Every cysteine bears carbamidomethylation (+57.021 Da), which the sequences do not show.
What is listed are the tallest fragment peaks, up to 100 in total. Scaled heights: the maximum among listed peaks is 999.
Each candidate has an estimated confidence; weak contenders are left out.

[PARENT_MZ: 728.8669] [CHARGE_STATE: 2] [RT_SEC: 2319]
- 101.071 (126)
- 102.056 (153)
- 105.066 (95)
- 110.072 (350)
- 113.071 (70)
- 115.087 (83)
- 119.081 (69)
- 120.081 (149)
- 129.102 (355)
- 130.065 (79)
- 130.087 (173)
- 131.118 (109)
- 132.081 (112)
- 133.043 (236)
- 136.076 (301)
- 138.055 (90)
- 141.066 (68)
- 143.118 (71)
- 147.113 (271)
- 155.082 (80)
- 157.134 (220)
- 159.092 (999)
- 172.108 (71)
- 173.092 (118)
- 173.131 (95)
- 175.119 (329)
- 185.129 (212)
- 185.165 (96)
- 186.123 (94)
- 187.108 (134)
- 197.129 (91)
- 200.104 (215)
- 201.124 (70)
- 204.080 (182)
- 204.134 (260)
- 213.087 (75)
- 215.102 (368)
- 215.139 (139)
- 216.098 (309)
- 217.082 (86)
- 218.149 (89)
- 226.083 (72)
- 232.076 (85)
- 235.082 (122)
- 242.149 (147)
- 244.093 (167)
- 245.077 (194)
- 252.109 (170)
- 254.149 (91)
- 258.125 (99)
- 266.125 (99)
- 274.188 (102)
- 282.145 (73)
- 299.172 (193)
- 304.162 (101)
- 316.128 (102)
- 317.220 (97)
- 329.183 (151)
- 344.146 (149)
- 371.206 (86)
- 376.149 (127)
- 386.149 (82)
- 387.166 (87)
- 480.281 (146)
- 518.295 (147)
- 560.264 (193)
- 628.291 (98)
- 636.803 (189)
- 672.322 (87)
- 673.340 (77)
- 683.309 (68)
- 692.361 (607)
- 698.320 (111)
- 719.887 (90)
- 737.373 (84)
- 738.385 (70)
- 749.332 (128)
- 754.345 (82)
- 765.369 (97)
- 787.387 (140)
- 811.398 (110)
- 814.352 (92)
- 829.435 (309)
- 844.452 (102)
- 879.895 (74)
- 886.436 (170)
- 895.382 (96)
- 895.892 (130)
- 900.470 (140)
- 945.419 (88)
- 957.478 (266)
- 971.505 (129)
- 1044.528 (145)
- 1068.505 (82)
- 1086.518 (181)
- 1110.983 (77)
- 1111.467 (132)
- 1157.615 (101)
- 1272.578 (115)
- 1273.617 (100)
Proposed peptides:
1) IAWEAGHPDYLGK, 99%
Modified residues: none | Precursor mass error: +3.1 ppm | Matched intensity: 41% | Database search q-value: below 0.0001
Peak assignments: immonium E 102.056, immonium H 110.072, y1-H2O 129.102, y1-NH3 130.087, immonium Y 136.076, y1 147.113, a2 157.134, immonium W 159.092, b2 185.129, y2-H2O 186.123, y2-NH3 187.108, y2 204.134, internal AGH 266.125, y3 317.220, b3 371.206, internal PDY 376.149, internal AWE 387.166, y4 480.281, y11-NH3 2+ 628.291, y11 2+ 636.803, y12 2+ 672.322, y6 692.361, a7 737.373, b7 765.369, y7-H2O 811.398, y8 886.436, y9 957.478, y10-H2O 1068.505, y10 1086.518

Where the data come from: Protease: trypsin. Fragmentation used: HCD.